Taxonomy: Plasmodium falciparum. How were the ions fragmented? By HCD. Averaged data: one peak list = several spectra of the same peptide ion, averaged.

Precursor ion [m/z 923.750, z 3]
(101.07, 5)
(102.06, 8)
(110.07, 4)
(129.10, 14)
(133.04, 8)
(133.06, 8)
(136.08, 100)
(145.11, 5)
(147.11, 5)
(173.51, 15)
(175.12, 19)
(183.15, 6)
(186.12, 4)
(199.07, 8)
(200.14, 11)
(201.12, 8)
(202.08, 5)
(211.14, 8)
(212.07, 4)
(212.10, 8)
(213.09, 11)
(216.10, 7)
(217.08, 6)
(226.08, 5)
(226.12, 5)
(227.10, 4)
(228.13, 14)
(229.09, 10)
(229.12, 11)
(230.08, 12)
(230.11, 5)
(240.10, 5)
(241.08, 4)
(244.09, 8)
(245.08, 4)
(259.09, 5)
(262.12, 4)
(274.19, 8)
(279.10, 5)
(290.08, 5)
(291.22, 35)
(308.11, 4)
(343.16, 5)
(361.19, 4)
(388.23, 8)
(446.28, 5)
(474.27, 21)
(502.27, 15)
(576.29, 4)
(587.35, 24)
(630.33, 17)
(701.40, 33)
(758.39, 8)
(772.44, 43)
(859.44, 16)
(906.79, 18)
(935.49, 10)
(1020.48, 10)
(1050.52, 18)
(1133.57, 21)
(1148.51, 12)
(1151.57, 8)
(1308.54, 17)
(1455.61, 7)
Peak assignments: 175.12 -> y1 +R; 274.19 -> y2 +V; 388.23 -> y3 +N; 502.27 -> y4 +N; 630.33 -> y5 +Q; 758.39 -> y6 +Q; 859.44 -> y7 +T; 1148.51 -> y9 +EC[Carbamidomethyl]; 1308.54 -> y10 +C[Carbamidomethyl]; 1455.61 -> y11 +F; 361.19 -> b2 +[iTRAQ4plex]-ES; 474.27 -> b3 +L; 587.35 -> b4 +L; 701.40 -> b5 +N; 772.44 -> b6 +A; 935.49 -> b7 +Y; 1050.52 -> b8 +D; 1151.57 -> b9 +T; 1133.57 -> b9-18; 446.28 -> a3; 199.07 -> int(DT-18); 200.14 -> int(LN-28); 201.12 -> int(SL); 212.10 -> int(TQ-18); 217.08 -> int(DT); 228.13 -> int(LN); 229.09 -> int(NN); 230.11 -> int(TQ); 279.10 -> int(YD); 290.08 -> int(C[Carbamidomethyl]E); 308.11 -> int(FC[Carbamidomethyl]); 101.07 -> imm Q; 102.06 -> imm E; 133.04 -> imm C(cam); 136.08 -> imm Y; 145.11 -> cleaved tag
Leading candidate: [iTRAQ4plex]-ESLLNAYDTYFC[Carbamidomethyl]EC[Carbamidomethyl]TQQNNVR
Posterior probability: 99%
Elemental formula: C114[13C]3H177N32[15N]O41S2
Theoretical neutral mass: 2768.2292 Da